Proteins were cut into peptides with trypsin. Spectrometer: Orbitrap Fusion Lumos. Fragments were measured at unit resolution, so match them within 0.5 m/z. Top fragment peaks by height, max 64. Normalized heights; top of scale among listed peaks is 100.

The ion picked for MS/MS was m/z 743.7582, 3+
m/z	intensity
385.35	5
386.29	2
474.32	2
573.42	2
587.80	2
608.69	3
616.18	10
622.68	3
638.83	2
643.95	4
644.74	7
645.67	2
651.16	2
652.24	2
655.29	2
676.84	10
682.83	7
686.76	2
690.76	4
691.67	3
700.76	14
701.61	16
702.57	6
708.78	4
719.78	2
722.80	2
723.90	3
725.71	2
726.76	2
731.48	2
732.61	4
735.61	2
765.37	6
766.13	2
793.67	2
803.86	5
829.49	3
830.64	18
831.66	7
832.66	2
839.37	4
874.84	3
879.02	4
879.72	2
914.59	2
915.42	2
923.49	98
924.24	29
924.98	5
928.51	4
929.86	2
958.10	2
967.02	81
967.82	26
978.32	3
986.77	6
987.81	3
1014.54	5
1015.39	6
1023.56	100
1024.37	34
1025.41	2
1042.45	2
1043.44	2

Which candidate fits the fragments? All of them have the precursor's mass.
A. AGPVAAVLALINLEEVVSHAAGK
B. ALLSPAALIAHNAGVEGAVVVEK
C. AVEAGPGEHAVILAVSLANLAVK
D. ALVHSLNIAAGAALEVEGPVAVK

ALLSPAALIAHNAGVEGAVVVEK, labeled B.

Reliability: 99%
Marked peaks: 385.35 (b4), 386.29 (b4 isotope), 474.32 (y4), 573.42 (y5), 622.68 (b13(2+)), 651.16 (b14(2+)), 690.76 (y14(2+)), 700.76 (b15(2+)), 701.61 (y7), 702.57 (y7 isotope), 793.67 (b17(2+)), 803.86 (y16(2+)), 830.64 (y8), 831.66 (y8 isotope), 839.37 (y17(2+)), 874.84 (y18(2+)), 923.49 (y19(2+)), 967.02 (y20(2+)), 986.77 (y10), 987.81 (y10 isotope), 1023.56 (y21(2+))